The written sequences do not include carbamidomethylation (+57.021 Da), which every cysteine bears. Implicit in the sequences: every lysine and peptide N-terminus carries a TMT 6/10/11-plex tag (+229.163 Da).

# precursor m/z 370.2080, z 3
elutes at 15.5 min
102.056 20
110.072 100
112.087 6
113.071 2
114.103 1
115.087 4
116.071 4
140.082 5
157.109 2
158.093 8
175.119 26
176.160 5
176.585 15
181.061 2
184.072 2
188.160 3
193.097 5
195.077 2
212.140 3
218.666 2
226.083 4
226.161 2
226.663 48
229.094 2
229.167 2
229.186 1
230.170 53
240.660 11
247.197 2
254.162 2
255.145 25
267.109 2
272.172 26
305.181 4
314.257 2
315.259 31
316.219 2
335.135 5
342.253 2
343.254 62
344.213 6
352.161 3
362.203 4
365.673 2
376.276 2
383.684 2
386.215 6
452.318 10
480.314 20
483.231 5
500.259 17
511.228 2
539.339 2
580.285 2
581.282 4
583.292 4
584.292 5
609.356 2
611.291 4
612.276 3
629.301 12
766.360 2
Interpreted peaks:
E immonium 102.056
H immonium 110.072
R-17 immonium 112.087
y_1-18 157.109
y_1-17 158.093
y_1 175.119
internal NN 229.094
tag ion 230.170
b_2^2 240.660
y_2-18 254.162
y_2-17 255.145
internal HE 267.109
y_2 272.172
b_3^2 305.181
a_1 315.259
b_1 343.254
b_4^2 362.203
y_6^2 383.684
y_3 386.215
a_2 452.318
b_2 480.314
y_4-17 483.231
y_4 500.259
b_3 609.356
y_5-18 611.291
y_5-17 612.276
y_5 629.301
y_6 766.360
Potential peptides:
1. LHENNPR: confident
Modified residues: only the fixed ones | Chemical formula: C44[13C]4H78N15[15N]O14 | Calculated monoisotopic mass: 1107.5988 Da | Error: +3.0 ppm | Share of listed intensity explained: 75% | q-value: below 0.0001 | Residues whose order the peaks leave open: none

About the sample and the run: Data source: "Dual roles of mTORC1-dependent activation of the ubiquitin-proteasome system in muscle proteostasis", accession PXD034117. Organism of origin: Mus musculus. Conditions of this sample: material: skeletal muscle. Protein digestion was performed with trypsin. MS used: Q Exactive HF.